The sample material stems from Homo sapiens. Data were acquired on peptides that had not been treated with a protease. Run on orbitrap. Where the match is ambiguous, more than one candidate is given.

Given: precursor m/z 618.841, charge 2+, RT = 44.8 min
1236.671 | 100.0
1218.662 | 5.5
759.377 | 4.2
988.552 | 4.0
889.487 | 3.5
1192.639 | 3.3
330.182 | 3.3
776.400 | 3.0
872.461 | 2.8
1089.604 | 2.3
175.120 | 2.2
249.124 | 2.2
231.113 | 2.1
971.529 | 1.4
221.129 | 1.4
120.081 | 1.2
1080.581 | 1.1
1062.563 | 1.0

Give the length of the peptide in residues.
A total of 11 residues.

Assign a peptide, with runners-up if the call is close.
#1 FTVLGSTARER: very strong, 99%

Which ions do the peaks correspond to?
imm(F): 120.081
y1: 175.120
a2: 221.129
b2-H2O: 231.113
b2: 249.124
b3-H2O: 330.182
y7-NH3: 759.377
y7: 776.400
y8-NH3: 872.461
y8: 889.487
y9-NH3: 971.529
y9: 988.552
b10: 1062.563
y10: 1089.604
precursor: 1236.671

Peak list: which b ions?
b2 and b10.

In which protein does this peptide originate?
Ubiquitin carboxyl-terminal hydrolase 9X (USP9X, Q93008), residues 1358 to 1368.

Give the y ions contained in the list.
y1, y7, y8, y9 and y10.

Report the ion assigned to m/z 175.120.
The annotation at m/z 175.120 is y1, which stands for the last residue (R), charge 1+.